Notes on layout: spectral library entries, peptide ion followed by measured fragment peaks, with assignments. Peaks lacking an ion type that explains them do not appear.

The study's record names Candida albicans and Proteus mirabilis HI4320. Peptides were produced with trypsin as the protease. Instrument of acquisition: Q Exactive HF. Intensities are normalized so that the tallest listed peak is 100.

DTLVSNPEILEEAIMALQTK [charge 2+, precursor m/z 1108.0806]
129.102 7 y1-H2O
147.113 6 y1
185.165 8 internal LV-CO
187.107 5 internal VS
187.144 6 internal TL-CO
189.086 7 a2
199.071 22 b2-H2O
199.107 8 internal PE-CO
212.102 10 internal NP
213.159 10 internal LV
215.139 12 internal TL
217.081 30 b2
227.102 32 internal PE
243.133 6 internal EI
248.160 11 y2
301.150 5 internal VSN
302.171 6 a3
312.155 100 b3-H2O
316.168 6 internal AIM
330.166 53 b3
340.187 25 internal PEI
358.209 12 y3-H2O
359.191 13 y3-NH3
376.220 12 y3
428.176 6 internal SNPE
429.231 13 b4
443.212 9 internal LEEA
453.271 10 internal PEIL
489.302 18 y4
498.254 9 b5-H2O
516.257 6 b5
560.342 25 y5
582.312 8 internal PEILE
691.380 30 y6
711.351 6 internal PEILEE
804.461 10 y7
875.499 13 y8
1004.534 9 y9
1133.593 12 y10
1246.681 13 y11
1585.835 15 y14
How sure: secure

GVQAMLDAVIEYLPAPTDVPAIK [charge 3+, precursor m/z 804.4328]
129.102 41 a2
130.087 11 y1-NH3
136.076 87 imm. Y
141.102 21 internal PA-CO
147.113 18 y1
157.098 15 b2
169.097 37 internal PA
171.113 14 internal AV
185.165 22 internal VI-CO
213.160 18 internal VI
243.134 30 internal IE
260.196 20 y2
282.182 13 internal LPA
285.156 24 b3
286.138 11 internal DAV
314.135 29 internal PTD
356.192 22 b4
413.201 14 internal PTDV
428.287 100 y4
482.224 13 internal PAPTD
527.354 18 y5
581.293 13 internal PAPTDV
743.426 12 y7
786.380 11 b8
840.478 39 y8
998.546 10 b10
1008.565 37 y10
How sure: secure